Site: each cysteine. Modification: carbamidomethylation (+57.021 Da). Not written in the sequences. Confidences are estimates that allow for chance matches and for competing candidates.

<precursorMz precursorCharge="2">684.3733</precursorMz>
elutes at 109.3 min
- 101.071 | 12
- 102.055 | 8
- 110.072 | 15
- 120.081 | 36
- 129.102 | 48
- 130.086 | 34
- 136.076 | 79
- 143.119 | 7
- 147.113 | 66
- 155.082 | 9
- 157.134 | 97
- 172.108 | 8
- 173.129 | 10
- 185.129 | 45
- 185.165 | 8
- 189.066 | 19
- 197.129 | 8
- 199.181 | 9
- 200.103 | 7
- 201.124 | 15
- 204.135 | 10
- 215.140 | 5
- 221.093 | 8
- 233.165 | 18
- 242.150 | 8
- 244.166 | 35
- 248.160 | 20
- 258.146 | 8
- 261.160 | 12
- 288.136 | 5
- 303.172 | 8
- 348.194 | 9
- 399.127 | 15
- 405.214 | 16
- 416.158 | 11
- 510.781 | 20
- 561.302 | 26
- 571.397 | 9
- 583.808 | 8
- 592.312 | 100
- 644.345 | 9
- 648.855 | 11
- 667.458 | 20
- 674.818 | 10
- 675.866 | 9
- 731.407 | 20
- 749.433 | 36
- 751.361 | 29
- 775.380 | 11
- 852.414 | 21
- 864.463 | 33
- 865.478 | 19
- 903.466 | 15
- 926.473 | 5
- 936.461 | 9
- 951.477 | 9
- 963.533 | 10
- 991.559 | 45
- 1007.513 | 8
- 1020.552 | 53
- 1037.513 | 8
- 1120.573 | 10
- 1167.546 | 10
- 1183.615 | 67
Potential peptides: {"AIYGVDTRMLTK": "confident, 99%"}
Modified residues: none | Theoretical neutral mass: 1366.7279 Da | Cleavages seen: 8 of 11 | Protein: Carbamoyl-phosphate synthase [ammonia], mitochondrial (CPS1, P31327) | Protein positions: 160-171 | Stretches of unproven order: T7-L10
Peak annotations:
* 147.113 = y1
* 248.160 = y2
* 749.433 = y6
* 864.463 = y7
* 963.533 = y8
* 1020.552 = y9
* 510.781 = y9 2+
* 1183.615 = y10
* 592.312 = y10 2+
* 648.855 = y11 2+
* 185.129 = b2
* 348.194 = b3
* 405.214 = b4
* 1120.573 = b10
* 129.102 = y1-H2O
* 130.086 = y1-NH3
* 157.134 = a2
* 675.866 = precursor-NH3 2+
* 197.129 = internal-LT-H2O
* 215.140 = internal-LT
* 221.093 = internal-YG
* 136.076 = Y immonium

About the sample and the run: The biological material was derived from Homo sapiens. The sample: method: Q Exactive, LC-MS/MS. The peptide ions were fragmented by HCD.